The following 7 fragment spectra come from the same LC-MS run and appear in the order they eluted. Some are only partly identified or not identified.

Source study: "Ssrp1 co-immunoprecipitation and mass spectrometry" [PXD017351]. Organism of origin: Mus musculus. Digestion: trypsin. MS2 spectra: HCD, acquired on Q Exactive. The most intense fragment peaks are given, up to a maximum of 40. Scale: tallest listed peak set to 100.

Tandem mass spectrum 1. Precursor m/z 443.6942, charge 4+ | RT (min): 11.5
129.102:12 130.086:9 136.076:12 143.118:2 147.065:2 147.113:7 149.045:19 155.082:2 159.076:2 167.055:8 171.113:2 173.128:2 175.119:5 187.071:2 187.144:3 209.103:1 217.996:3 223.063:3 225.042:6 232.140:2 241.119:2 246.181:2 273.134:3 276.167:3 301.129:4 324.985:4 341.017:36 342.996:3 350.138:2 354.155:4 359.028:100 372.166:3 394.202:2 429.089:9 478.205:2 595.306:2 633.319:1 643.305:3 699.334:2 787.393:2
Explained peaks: 147.113 y1, 246.181 y2, 595.306 y5, 301.129 b2, 372.166 b3, 129.102 y1-H2O, 130.086 y1-NH3, 354.155 b3-H2O, 273.134 a2, 136.076 immonium Y
Best match: HYAHTDC[+58.0055]PGHADYVK
Certainty: good

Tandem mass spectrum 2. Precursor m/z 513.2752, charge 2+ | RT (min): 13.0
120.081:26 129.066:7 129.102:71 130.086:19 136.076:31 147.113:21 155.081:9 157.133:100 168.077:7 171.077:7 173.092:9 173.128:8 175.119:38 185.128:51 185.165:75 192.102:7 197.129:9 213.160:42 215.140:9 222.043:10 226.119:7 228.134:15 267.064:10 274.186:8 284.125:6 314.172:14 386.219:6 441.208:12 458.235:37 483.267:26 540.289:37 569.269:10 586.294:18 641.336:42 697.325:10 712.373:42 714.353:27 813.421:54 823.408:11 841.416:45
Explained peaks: 175.119 y1, 386.219 y4, 483.267 y5, 540.289 y6, 641.336 y7, 712.373 y8, 841.416 y9, 185.128 b2, 314.172 b3, 823.408 y9-H2O, 157.133 a2, 155.081 int GP, 173.092 int AT
Best match: ALEATGPGGPR
Certainty: firm
Apparently also in the isolation window: VIVQQPGER [z=2] - 213.160 b2, 458.235 y4, 586.294 y5, 714.353 y6, 813.421 y7

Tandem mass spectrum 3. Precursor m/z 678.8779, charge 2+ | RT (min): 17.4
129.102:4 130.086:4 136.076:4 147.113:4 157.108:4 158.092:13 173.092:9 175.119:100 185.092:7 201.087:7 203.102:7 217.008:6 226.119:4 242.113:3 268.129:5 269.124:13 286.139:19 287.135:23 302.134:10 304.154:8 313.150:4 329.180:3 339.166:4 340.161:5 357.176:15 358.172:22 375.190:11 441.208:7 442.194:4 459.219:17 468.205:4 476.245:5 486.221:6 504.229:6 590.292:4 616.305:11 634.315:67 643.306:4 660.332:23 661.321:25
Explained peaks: nothing assigned
Best match: not identified

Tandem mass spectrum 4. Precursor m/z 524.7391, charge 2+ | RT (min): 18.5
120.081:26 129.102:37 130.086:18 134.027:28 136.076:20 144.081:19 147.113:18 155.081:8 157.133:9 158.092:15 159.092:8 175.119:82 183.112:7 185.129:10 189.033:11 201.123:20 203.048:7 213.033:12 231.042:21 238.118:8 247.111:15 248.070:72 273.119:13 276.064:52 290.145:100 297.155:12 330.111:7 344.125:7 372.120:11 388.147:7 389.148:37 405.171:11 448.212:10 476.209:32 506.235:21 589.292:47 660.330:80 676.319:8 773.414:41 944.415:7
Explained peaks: 175.119 y1, 290.145 y2, 405.171 y3, 476.209 y4, 589.292 y5, 660.330 y6, 773.414 y7, 276.064 b2, 389.148 b3, 158.092 y1-NH3, 273.119 y2-NH3, 388.147 y3-NH3, 372.120 b3-NH3, 248.070 a2, 157.133 int LA-CO, 185.129 int LA
Best match: NC[+58.0055]LALADDR
Certainty: good

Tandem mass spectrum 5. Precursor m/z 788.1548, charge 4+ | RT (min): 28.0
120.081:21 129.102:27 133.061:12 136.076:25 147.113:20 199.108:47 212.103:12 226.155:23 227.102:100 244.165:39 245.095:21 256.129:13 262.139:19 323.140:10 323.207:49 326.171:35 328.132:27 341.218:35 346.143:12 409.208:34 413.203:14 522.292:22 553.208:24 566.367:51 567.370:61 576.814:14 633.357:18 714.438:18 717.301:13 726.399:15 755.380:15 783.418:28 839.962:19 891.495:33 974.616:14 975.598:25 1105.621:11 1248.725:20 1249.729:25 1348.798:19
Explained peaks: 147.113 y1, 244.165 y2, 341.218 y3, 256.129 b3, 755.380 b7, 129.102 y1-H2O, 226.155 y2-H2O, 323.207 y3-H2O, 120.081 immonium F
Best match: GPTIKPC[+58.0055]PPC[+58.0055]KC[+58.0055]PAPNLLGGPSVFIFPPK
Certainty: tentative

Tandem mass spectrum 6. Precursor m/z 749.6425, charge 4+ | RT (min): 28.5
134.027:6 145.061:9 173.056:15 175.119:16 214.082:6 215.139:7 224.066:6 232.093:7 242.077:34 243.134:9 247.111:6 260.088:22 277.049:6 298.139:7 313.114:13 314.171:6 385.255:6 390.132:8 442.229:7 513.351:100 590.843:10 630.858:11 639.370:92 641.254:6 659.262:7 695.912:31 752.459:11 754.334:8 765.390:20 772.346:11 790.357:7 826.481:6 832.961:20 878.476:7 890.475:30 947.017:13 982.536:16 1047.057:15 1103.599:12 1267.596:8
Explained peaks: 175.119 y1, 385.255 y3, 513.351 y4, 826.481 y7, 590.843 y10++, 639.370 y11++, 695.912 y12++, 752.459 y13++, 832.961 y14++, 890.475 y15++, 947.017 y16++, 982.536 y17++, 1047.057 y18++, 1103.599 y19++, 173.056 b2, 260.088 b3, 790.357 b9, 630.858 y11-NH3++, 242.077 b3-H2O, 313.114 b4-H2O, 659.262 b8-H2O, 772.346 b9-H2O, 145.061 a2, 232.093 a3, 215.139 int TL, 243.134 int LE, 277.049 int DC[+58.0055], 314.171 int LEA, 390.132 int LDC[+58.0055], 442.229 int PTDK
Best match: DGSASGTTLLEALDC[+58.0055]ILPPTRPTDKPLR
Certainty: good

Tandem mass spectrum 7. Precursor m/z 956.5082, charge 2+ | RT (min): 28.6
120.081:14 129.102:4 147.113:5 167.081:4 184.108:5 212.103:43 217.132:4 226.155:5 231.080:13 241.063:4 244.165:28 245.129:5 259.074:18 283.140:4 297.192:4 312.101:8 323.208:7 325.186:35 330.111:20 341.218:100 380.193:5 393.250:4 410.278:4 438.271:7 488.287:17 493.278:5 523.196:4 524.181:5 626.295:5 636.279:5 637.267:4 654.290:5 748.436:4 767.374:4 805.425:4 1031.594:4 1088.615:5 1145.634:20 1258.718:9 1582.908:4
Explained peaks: 147.113 y1, 244.165 y2, 341.218 y3, 488.287 y4, 748.436 y6, 1031.594 y9, 1088.615 y10, 1145.634 y11, 1258.718 y12, 1582.908 y15, 259.074 b2, 330.111 b3, 654.290 b6, 767.374 b7, 129.102 y1-H2O, 226.155 y2-H2O, 323.208 y3-H2O, 241.063 b2-H2O, 312.101 b3-H2O, 523.196 b5-H2O, 524.181 b5-NH3, 636.279 b6-H2O, 637.267 b6-NH3, 231.080 a2, 626.295 a6, 184.108 int PN-CO, 212.103 int PN, 217.132 int FP-CO, 245.129 int FP, 283.140 int APN, 325.186 int PNL, 380.193 int PAPN, 438.271 int PNLL, 493.278 int PAPNL, 120.081 immonium F
Best match: C[+58.0055]PAPNLLGGPSVFIFPPK
Certainty: good